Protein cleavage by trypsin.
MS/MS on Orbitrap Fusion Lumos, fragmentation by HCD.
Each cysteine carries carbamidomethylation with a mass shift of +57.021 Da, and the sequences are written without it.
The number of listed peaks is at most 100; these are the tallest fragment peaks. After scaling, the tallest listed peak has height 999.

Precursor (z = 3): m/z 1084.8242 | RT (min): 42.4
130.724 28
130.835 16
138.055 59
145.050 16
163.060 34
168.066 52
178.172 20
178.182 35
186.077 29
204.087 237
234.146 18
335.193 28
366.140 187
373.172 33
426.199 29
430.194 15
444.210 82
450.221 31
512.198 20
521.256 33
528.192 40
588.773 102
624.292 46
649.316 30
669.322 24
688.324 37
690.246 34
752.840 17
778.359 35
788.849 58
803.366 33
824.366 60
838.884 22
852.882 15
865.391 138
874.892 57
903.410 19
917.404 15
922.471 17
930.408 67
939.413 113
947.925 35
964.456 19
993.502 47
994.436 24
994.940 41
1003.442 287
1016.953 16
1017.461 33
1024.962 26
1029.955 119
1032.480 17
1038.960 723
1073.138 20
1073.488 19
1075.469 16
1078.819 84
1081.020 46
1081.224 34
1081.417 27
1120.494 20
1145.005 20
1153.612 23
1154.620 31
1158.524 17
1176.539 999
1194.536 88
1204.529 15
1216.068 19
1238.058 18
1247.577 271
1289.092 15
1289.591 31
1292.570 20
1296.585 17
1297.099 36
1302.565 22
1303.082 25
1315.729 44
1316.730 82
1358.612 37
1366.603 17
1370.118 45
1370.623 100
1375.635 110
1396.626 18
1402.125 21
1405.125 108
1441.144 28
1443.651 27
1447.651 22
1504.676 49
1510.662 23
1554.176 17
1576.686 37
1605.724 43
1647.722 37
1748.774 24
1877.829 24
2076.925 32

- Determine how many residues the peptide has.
  Length: 32 residues.

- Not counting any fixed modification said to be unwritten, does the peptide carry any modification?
  No modifications to list.

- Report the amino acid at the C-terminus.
  Residue: lysine (K).

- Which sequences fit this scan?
  ATEAAPQPHEASGEAEATEQAPDVSEQADTSK
Match probability: 0.99

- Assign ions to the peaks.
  [(234.146, "y2"), (335.193, "y3"), (373.172, "b4"), (426.199, "b5-H2O"), (430.194, "int(ATEQ)"), (444.210, "b5"), (450.221, "y4"), (521.256, "y5"), (588.773, "y11(2+)"), (624.292, "b13(2+)"), (649.316, "y6"), (669.322, "b7"), (688.324, "y13(2+)"), (752.840, "y14(2+)"), (778.359, "y7"), (788.849, "b16(2+)"), (803.366, "y15(2+)"), (824.366, "b17(2+)"), (838.884, "y16(2+)"), (865.391, "y8"), (874.892, "b18(2+)"), (903.410, "y17(2+)"), (930.408, "b19-H2O(2+)"), (939.413, "b19(2+)"), (964.456, "y9"), (994.436, "b20-H2O(2+)"), (994.940, "b20-NH3(2+)"), (1003.442, "b20(2+)"), (1029.955, "b21-H2O(2+)"), (1032.480, "b10"), (1038.960, "b21(2+)"), (1075.469, "y21(2+)"), (1078.819, "precursor-H2O(3+)"), (1145.005, "b23(2+)"), (1158.524, "y11-H2O"), (1176.539, "y11"), (1194.536, "b24(2+)"), (1238.058, "b25(2+)"), (1247.577, "b13"), (1292.570, "y25(2+)"), (1302.565, "b26(2+)"), (1358.612, "b14-H2O"), (1366.603, "b27(2+)"), (1375.635, "y13"), (1396.626, "y27-NH3(2+)"), (1402.125, "b28(2+)"), (1405.125, "y27(2+)"), (1447.651, "b15"), (1504.676, "y14"), (1576.686, "b16"), (1605.724, "y15"), (1647.722, "b17"), (1748.774, "b18"), (1877.829, "b19"), (2076.925, "b21")]

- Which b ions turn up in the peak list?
  b4, b5, b7, b10, b13, b15, b16, b17, b18, b19, b20, b21, b23, b24, b25, b26, b27 and b28.

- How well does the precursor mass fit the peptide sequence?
  By calculation the m/z is 1084.8185, which means an error of +5.2 ppm.

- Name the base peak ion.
  For m/z 1176.539, the assignment is y11: the last 11 residues (PDVSEQADTSK), charge 1+.

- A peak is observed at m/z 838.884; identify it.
  At m/z 838.884 the ion is y16(2+), which denotes the last 16 residues (ATEQAPDVSEQADTSK), charge 2+.